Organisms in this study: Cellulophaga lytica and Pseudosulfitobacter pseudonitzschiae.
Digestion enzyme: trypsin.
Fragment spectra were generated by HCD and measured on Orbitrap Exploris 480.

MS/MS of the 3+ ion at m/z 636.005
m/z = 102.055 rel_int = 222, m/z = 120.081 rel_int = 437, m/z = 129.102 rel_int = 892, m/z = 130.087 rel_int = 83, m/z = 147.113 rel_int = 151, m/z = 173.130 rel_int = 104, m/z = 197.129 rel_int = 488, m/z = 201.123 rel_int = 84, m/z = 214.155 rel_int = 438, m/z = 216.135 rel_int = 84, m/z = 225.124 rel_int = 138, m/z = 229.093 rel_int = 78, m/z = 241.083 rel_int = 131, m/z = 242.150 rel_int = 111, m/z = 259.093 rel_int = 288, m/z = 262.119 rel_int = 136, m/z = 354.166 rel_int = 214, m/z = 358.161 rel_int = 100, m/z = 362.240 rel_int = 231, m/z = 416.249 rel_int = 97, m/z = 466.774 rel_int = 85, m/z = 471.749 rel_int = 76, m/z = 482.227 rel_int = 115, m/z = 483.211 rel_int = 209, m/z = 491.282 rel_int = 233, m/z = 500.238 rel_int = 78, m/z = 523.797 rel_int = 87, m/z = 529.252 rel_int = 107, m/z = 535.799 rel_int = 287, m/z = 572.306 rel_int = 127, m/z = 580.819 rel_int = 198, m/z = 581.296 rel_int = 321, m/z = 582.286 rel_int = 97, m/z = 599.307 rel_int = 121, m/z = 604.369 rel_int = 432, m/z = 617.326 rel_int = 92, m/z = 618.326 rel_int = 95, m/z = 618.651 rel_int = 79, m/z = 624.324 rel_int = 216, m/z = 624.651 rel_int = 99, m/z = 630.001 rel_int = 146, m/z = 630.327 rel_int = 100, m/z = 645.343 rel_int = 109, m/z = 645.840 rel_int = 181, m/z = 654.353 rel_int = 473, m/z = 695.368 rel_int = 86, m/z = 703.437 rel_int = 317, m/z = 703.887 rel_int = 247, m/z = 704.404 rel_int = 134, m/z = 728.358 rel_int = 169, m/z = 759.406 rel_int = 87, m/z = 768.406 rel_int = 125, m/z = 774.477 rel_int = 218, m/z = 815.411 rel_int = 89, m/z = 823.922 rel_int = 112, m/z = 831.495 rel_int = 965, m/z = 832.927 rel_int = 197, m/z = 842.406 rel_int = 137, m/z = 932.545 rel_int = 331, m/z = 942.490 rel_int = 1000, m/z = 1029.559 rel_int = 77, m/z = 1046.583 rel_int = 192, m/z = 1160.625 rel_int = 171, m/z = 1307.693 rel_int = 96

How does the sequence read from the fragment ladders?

Precursor (3+) at m/z 636.005: neutral mass 1904.993 Da.

y ions, from the C-terminus, starting at water plus a proton (19.018):
y1 147.113: +128.095 = K
y3 362.240: +215.127 = a gap that could be K + S
y4 491.282: +129.042 = E
y5 604.369: +113.087 = L/I
y6 703.437: +99.068 = V
y7 774.477: +71.040 = A
y8 831.495: +57.018 = G
y9 932.545: +101.050 = T
y10 1046.583: +114.038 = N
y11 1160.625: +114.042 = N
y12 1307.693: +147.068 = F
Final y -> MH+: 598.31 = a gap that this step does not resolve

Start at 1.007 (a proton) and follow the b series from the N-terminus:
b2 242.150: +241.143 = a gap that could be L/I + Q
b4 500.238: +258.088 = perhaps E + E
b5 599.307: +99.069 = V

These singly charged ions give only part of the sequence: {241.143}{258.088}VFNNTGAVLE{215.127}K. Each L may be isoleucine.

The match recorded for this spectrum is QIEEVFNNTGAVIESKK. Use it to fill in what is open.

Gap 241.143 -> QI (241.143)
Gap 258.088 -> EE (258.085)
Gap 215.127 -> SK (215.127)
The whole peptide comes to 1904.984 Da, against 1904.993 measured.

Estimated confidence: high, 99%
Peak assignments: imm E at 102.055 | imm F at 120.081 | y(1)-18 at 129.102 | y(1)-17 at 130.087 | y(1) at 147.113 | a(2) at 214.155 | int(SK) at 216.135 | b(2)-17 at 225.124 | int(NN) at 229.093 | int(EE-18) at 241.083 | b(2) at 242.150 | int(EE) at 259.093 | int(FN) at 262.119 | b(3)-17 at 354.166 | int(EEV) at 358.161 | y(3) at 362.240 | y(8)^2 at 416.249 | y(9)^2 at 466.774 | b(4)-18 at 482.227 | b(4)-17 at 483.211 | y(4) at 491.282 | b(4) at 500.238 | y(10)^2 at 523.797 | y(11)-17^2 at 572.306 | y(11)^2 at 580.819 | b(5)-18 at 581.296 | b(5)-17 at 582.286 | b(5) at 599.307 | y(5) at 604.369 | p-18^3 at 630.001 | p-17^3 at 630.327 | y(12)-18^2 at 645.343 | y(12)-17^2 at 645.840 | y(12)^2 at 654.353 | y(13)-17^2 at 695.368 | y(6) at 703.437 | y(13)^2 at 703.887 | b(6)-18 at 728.358 | y(14)-18^2 at 759.406 | y(14)^2 at 768.406 | y(7) at 774.477 | y(15)-18^2 at 823.922 | y(8) at 831.495 | y(15)^2 at 832.927 | b(7)-18 at 842.406 | y(9) at 932.545 | y(10)-17 at 1029.559 | y(10) at 1046.583 | y(11) at 1160.625 | y(12) at 1307.693